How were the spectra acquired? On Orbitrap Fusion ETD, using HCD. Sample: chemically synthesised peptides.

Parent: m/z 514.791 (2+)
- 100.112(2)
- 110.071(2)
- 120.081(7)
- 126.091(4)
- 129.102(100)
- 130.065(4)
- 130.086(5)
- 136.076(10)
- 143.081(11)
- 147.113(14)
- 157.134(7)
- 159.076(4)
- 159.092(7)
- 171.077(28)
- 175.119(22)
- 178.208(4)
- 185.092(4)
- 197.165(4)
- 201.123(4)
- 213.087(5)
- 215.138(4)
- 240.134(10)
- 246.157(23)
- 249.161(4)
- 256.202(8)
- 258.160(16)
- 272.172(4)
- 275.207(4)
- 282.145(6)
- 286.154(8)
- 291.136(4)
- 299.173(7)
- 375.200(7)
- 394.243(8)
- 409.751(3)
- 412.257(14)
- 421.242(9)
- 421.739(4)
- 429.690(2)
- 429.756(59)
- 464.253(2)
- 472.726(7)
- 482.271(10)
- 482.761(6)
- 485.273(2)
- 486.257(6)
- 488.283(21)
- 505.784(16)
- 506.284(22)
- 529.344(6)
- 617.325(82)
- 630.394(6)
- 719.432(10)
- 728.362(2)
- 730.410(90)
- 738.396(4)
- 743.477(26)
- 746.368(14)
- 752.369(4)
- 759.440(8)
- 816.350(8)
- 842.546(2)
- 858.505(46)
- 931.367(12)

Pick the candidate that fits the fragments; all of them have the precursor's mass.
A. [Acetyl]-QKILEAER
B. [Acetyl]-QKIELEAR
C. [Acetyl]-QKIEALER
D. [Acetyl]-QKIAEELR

B, namely [Acetyl]-QKIELEAR.

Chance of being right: 0.90
Annotation: 175.119: y1; 246.157: y2; 375.200: y3; 488.283: y4; 617.325: y5; 730.410: y6; 858.505: y7; 429.756: y7++; 171.077: b1; 299.173: b2; 412.257: b3; 421.242: y7-NH3++; 282.145: b2-NH3; 394.243: b3-H2O; 143.081: a1; 505.784: p-H2O++